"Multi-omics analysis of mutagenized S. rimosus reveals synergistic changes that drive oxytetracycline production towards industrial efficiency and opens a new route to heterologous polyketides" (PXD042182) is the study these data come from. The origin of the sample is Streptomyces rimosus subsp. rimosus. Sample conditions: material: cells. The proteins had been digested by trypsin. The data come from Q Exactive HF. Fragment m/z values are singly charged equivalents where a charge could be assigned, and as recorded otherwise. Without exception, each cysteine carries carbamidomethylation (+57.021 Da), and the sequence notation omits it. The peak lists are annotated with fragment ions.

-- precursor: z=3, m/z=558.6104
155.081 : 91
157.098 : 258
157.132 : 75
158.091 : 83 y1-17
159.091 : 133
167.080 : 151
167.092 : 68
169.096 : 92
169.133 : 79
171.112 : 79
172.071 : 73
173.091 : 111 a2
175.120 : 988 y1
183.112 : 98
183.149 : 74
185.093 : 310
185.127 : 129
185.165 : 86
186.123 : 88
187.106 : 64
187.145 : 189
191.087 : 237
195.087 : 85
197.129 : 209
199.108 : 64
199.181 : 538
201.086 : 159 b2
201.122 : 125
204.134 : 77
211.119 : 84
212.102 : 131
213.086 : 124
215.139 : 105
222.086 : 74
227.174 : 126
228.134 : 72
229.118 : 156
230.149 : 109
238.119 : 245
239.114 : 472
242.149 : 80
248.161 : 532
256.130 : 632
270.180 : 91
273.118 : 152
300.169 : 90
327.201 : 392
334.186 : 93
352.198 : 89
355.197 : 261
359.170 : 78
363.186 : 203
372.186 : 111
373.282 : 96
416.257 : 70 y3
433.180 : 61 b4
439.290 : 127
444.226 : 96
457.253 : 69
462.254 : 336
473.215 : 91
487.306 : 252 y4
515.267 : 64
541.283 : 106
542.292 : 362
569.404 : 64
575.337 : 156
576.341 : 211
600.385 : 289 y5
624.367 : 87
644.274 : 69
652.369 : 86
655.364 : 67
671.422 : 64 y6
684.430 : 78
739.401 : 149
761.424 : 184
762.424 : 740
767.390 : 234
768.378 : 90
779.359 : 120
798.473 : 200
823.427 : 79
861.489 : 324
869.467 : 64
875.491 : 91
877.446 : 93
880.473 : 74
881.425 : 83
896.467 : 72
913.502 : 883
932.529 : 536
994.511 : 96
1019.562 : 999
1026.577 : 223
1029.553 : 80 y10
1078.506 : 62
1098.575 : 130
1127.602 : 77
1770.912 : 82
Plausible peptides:
  AEMTPDAGETALAQLR (high, 90%)
Molecular formula: C69H116N20O26S; Error: +0.2 ppm; Cleavages seen: 8 of 15; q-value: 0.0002; Source protein: Chloramphenicol phosphotransferase-like protein (SRIMR7_35090, A0ABY3ZDB9); Species: Streptomyces rimosus; Neutral mass: 1672.809 Da; Residues whose order the peaks leave open: A1-E2, M3-T4, P5-D6, A7-T10, Q14-L15